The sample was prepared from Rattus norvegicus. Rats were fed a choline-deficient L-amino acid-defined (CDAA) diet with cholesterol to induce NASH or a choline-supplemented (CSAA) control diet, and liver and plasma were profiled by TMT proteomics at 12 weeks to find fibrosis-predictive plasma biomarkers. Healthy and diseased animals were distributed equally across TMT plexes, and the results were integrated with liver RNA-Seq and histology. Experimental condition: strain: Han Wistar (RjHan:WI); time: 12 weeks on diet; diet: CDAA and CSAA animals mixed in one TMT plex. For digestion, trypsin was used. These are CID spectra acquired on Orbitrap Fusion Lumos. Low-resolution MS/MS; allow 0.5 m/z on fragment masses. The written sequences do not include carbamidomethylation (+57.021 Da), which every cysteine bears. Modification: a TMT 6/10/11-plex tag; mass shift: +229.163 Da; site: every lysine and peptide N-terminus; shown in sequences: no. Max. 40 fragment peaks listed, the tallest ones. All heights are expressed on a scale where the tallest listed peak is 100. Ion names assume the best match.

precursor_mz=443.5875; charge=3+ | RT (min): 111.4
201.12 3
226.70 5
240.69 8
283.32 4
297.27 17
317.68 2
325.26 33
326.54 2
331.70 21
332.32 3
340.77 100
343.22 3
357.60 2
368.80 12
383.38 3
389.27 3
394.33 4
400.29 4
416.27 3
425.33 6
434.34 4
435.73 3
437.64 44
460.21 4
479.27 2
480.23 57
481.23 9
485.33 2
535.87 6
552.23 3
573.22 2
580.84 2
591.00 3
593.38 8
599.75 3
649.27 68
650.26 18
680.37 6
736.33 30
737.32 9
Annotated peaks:
| m/z | ion |
|---|---|
| 240.69 | b2^2+ |
| 297.27 | b3^2+ |
| 325.26 | y5^2+ |
| 331.70 | b4-18^2+ |
| 340.77 | b4^2+ |
| 343.22 | b1 |
| 368.80 | y6^2+ |
| 389.27 | b5^2+ |
| 425.33 | y7^2+ |
| 437.64 | prec-18^3+ |
| 480.23 | b2 |
| 481.23 | b2 13C |
| 552.23 | y4 |
| 593.38 | b3 |
| 649.27 | y5 |
| 650.26 | y5 13C |
| 680.37 | b4 |
| 736.33 | y6 |
| 737.32 | y6 13C |
Match: LHISPDRVY
Conf.: 99%
Molecular formula: C58[13C]4H98N15[15N]O16
Calculated mass: 1327.7451 Da
Precursor error: -3.3 ppm
Matched intensity: 87%
Measured neutral mass: 1327.741 Da
Specificity: one end was not made by the enzyme